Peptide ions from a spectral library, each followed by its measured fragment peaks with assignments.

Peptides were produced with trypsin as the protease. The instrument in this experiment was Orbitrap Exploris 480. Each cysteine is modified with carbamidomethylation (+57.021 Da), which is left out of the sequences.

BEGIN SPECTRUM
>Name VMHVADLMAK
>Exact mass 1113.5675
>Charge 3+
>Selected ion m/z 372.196
Peak m/z	Abund	assignment
110.071	56	immonium H
111.044	11
115.087	8
120.081	33
129.055	25
129.102	100	y1-H2O
130.086	33	y1-NH3
132.102	6
136.076	12
143.118	10
147.113	65	y1
155.118	8
157.133	19
166.061	15
169.134	7
171.113	9
173.129	5
175.087	11
175.119	20
185.129	6
185.165	17
196.090	5
197.128	7
199.181	7
200.140	10	y2-H2O
201.124	14	y2-NH3
209.140	14
215.140	7
218.150	47	y2
229.119	4
237.135	16
241.112	12
242.187	12
244.166	5
252.081	17
255.109	5
255.647	7
260.197	21
267.117	6
269.107	73
282.120	6
286.009	10
286.141	7	int(VAD)
288.172	9
288.203	10
293.123	8
300.156	15	int(ADL)
302.151	6
308.173	3	int(HVA)
317.176	6
319.112	8
346.203	4
349.190	45	y3
350.164	6	b3-H2O
355.070	8
356.070	14
360.158	6	int(DLM)
368.175	72	b3
389.239	6
395.201	5
396.206	10
399.225	4	int(VADL)
401.287	8
423.199	24	int(HVAD)
431.195	4	int(ADLM)
439.212	5	int(MHVA)
439.250	6	a4
462.275	23	y4
467.245	11	b4
472.287	5
472.324	5
480.188	4
485.292	7
502.333	11
508.293	4
530.267	6
536.283	7
554.239	25
559.296	4	y5-H2O
559.346	36
569.012	11
577.301	16	y5
600.279	5
601.299	4
630.381	45
639.327	4
648.338	43	y6
653.307	35	b6
667.321	29
671.316	4
747.406	76	y7
785.444	9
798.362	4
798.494	41
884.465	69	y8
911.580	27
1015.506	15	y9
1019.578	7
1075.550	7
1095.641	30
END SPECTRUM
Est. probability: 99%

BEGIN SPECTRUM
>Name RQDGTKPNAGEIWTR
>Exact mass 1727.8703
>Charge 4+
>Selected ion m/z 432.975
Peak m/z	Abund	assignment
110.071	17
115.086	8
116.070	8
120.081	67
129.102	77
130.050	9
130.065	7
130.086	15
136.076	93
145.097	61
147.113	22
157.108	6	y1-H2O
169.134	7
173.092	26
175.119	58	y1
187.072	6
191.118	8
193.097	17
204.134	28
208.953	10
210.950	12
212.103	11
219.113	12
230.150	5
240.135	6
246.156	38
249.124	7
257.123	8
260.197	7
267.117	18
268.130	5
272.172	8
274.188	4
276.167	21	y2
277.119	15
283.142	12
286.140	5
301.151	5
312.119	7
315.177	14
317.175	24
319.110	5
319.161	24
330.130	6
357.213	4
368.161	5
371.240	9
376.197	9
393.224	100
400.192	14	b3
405.260	10
415.183	5
418.229	20
426.720	4
428.253	4
429.271	6
445.220	9	y3-NH3
452.249	5
457.216	4	b4
457.252	15
462.246	70	y3
470.751	4
486.219	9
486.260	4
498.340	15
504.747	4	b10-NH3(2+)
513.261	6	b10(2+)
529.259	6
538.298	4
540.256	7	b5-H2O
547.272	23
556.287	22
558.259	14	b5
559.319	5
569.266	6	b11-NH3(2+)
575.281	17
575.341	14
576.336	4
578.278	4
587.263	5
597.299	5
606.307	4
613.309	80
620.325	7
686.361	20	b6
688.363	12
694.340	49
704.371	4	y5
708.461	7
713.345	4
724.345	15
742.352	15
751.364	7
765.380	10
767.484	11
813.393	5
862.415	6
865.426	6
880.426	19	b8-NH3
915.441	10
END SPECTRUM
Est. probability: 99%